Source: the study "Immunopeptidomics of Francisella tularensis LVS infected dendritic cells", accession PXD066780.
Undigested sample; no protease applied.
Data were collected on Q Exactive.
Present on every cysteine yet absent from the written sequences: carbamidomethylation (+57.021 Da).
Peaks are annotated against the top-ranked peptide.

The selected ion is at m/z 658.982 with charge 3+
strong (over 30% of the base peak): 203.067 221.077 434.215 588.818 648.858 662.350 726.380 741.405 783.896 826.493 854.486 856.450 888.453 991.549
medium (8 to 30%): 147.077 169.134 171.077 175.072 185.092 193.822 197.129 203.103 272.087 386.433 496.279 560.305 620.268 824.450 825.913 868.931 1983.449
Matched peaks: 221.08 [y(2) +SD], 434.22 [b(3) +RYN], 741.41 [b(6) +PPI], 854.49 [b(7) +I], 991.55 [b(8) +H], 496.28 [b(8)^2], 560.31 [b(9)^2 +Q], 588.82 [b(10)^2 +G], 662.35 [b(11)^2 +F], 726.38 [b(12)^2 +Q], 783.90 [b(13)^2 +D], 203.07 [y(2)-H2O], 825.91 [b(14)-NH3^2], 868.93 [b(15)-H2O^2], 826.49 [a(7)], 147.08 [int. SS-CO], 175.07 [int. SS]
Proposed sequence: RYNPPIIHQGFQDTSSD (very high, 99%)
Calculated mass: 1973.9232 Da
Share of listed intensity explained: 72%
Residues whose order the peaks leave open: R1-N3, P4-I6, T14-S15, S16-D17